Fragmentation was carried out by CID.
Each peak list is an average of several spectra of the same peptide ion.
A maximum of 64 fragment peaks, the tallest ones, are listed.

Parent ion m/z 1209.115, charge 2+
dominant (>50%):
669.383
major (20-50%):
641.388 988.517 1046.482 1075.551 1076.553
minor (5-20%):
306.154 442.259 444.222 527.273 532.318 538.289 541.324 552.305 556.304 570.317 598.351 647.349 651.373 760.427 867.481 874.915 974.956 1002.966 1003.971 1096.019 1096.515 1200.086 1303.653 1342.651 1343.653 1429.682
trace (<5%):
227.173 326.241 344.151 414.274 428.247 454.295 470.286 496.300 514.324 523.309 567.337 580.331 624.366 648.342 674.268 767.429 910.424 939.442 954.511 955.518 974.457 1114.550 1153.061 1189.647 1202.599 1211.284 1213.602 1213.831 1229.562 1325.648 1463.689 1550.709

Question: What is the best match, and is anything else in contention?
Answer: LLVSGAGAPTSC(cam)DISPMLDLLMR [high]

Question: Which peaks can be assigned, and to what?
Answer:
669.38	b8
988.52	y8
1046.48	y20(2+)
641.39	a8
1076.55	y9+i
1075.55	y9
651.37	b8-H2O
647.35	y5
541.32	b6
598.35	b7
1096.52	b12-H2O
867.48	b10
1343.65	b14+i
760.43	y6
1002.97	y19(2+)
874.92	y15(2+)
1200.09	precursor-H2O(2+)
1096.02	y21(2+)
1429.68	b15
306.15	y2
1342.65	b14
974.96	y18(2+)+i
1303.65	y11
532.32	y4
955.52	b11+i
326.24	b3
580.33	b7-H2O
910.42	y16(2+)
954.51	b11
974.46	y18(2+)
1463.69	y12
648.34	y5+i
523.31	b6-H2O
674.27	int. PTSC(cam)DI
1550.71	y13
1114.55	b12
227.17	b2
470.29	b5
1229.56	b13

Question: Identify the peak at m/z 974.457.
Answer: It is y18(2+) at m/z 974.457: the last 18 residues (AGAPTSCDISPMLDLLMR), charge 2+.